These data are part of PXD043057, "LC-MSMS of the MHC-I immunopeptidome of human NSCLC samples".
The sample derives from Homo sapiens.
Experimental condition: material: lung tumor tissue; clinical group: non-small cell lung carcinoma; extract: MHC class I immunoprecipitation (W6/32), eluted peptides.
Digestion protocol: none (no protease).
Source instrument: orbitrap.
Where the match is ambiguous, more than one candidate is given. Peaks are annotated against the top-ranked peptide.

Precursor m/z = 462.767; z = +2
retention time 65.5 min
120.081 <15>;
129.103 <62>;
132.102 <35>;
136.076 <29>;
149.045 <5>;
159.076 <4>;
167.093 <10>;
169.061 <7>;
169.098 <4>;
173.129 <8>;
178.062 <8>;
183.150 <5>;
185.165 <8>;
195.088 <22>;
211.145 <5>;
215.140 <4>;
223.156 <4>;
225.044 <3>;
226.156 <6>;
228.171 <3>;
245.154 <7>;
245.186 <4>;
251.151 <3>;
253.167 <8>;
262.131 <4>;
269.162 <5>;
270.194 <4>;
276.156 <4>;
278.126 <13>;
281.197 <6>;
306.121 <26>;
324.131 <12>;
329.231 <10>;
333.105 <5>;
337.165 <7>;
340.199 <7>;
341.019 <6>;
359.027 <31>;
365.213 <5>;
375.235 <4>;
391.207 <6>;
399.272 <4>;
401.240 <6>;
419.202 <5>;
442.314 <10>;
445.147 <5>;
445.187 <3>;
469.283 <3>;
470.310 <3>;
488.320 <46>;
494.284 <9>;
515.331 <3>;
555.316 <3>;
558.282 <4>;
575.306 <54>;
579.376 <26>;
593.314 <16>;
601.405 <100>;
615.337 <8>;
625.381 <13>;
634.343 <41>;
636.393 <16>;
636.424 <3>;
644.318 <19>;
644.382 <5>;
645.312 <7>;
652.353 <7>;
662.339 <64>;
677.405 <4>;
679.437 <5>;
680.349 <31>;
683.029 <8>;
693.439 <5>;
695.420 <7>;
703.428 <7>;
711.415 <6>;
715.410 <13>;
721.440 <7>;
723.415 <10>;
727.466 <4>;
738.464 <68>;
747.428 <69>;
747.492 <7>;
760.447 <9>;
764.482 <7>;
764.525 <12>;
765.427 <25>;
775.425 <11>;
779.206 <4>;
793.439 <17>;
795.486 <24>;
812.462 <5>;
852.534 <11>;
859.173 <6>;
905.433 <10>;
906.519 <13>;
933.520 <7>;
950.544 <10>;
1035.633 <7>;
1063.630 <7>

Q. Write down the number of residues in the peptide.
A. The peptide is 8 residues long.

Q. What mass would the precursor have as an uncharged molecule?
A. Result 923.519 Da; calc: (m/z − 1.00728) × 2.

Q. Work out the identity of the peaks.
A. {"y1": 132.102, "a2": 159.076, "b2-H2O": 169.061, "y2": 245.186, "b3-H2O": 306.121, "b3": 324.131, "b4-H2O": 419.202, "y4-H2O": 470.310, "y4": 488.320, "internal-HLRS": 494.284, "b5-H2O": 575.306, "b5": 593.314, "y5": 601.405, "a6": 652.353, "b6-H2O": 662.339, "b6": 680.349, "y6-NH3": 721.440, "y6": 738.464, "b7-H2O": 775.425, "b7": 793.439, "y7": 795.486}

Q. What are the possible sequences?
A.
* EGHLRSIL: secure

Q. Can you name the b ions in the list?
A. b3, b5, b6 and b7.

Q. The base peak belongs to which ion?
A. That's y5 at m/z 601.405, in other words the last 5 residues (LRSIL), charge 1+.

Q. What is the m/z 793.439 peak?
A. At m/z 793.439 the ion is b7, which denotes the first 7 residues (EGHLRSI), charge 1+.